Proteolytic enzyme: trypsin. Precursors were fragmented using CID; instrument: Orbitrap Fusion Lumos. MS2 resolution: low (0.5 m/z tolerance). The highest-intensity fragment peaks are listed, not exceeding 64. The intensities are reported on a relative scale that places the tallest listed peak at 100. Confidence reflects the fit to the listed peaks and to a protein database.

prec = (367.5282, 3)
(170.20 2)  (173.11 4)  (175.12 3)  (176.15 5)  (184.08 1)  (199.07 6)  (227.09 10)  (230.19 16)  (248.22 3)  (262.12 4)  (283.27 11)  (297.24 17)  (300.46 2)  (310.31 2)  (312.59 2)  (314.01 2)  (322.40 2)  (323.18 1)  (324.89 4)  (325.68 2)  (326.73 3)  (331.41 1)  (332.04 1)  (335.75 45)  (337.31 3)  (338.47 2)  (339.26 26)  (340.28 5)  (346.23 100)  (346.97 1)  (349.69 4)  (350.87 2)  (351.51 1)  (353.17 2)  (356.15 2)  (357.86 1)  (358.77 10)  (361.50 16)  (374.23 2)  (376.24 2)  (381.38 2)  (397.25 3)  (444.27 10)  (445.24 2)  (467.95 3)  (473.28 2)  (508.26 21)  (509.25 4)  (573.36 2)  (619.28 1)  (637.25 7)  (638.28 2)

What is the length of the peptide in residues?
Residues: 7.

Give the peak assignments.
{"y1+": 175.12, "y2+": 262.12, "b3++": 297.24, "a1+": 339.26, "y6-H2O++": 358.77, "y4+": 508.26, "y4+ isotope": 509.25, "y5+": 637.25, "y5+ isotope": 638.28}

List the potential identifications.
(tmt)-HPEM(ox)VSR - 98%